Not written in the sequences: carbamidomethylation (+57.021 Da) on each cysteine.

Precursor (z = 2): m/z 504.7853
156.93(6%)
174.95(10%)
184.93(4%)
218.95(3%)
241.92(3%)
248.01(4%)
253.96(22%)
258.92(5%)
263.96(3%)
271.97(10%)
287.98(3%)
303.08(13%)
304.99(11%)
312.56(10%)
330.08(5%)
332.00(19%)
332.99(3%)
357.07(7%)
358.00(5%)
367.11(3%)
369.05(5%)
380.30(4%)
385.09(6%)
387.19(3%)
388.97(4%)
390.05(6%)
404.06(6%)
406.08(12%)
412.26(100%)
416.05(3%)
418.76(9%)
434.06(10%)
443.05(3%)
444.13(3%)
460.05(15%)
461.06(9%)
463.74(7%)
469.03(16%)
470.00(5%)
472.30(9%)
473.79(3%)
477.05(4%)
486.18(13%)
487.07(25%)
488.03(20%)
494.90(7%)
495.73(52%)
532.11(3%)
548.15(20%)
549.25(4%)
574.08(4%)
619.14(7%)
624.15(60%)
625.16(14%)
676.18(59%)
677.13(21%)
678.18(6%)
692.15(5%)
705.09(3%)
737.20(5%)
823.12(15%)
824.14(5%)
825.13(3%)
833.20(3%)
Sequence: ATVLPHGTGR [99%]
Modifications: none | Formula: C43H73N15O13 | Share of listed intensity explained: 43% | Bond coverage: 7 of 9 | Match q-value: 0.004 | Protein's organism: Escherichia coli | Measured neutral mass: 1007.556 Da | Specificity: one end was not made by the enzyme | Order not shown by the fragments: P5-H6, T8-G9
Ions assigned:
174.95: y1+
390.05: y4+
624.15: y6+
312.56: y6++
737.20: y7+
418.76: y8++
469.03: y9++
271.97: b3+
385.09: b4+
619.14: b6+
676.18: b7+
156.93: y1-H2O+
253.96: b3-H2O+
367.11: b4-H2O+
357.07: a4+
495.73: prec-H2O++
625.16: y6+ M+1
677.13: b7+ M+1

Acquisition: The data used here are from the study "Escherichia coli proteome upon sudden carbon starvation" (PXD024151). Sample source (organism): Escherichia coli. The study compares the proteome of Escherichia coli in exponential growth in LB with cells that were suddenly shifted to carbon-free M9 salts for 4 hours. Each condition has two biological replicates, analysed label-free. Sample details: material: cells. Digestion enzyme: trypsin. These are CID spectra acquired on LTQ Orbitrap Elite. MS2 resolution: low (0.5 m/z tolerance).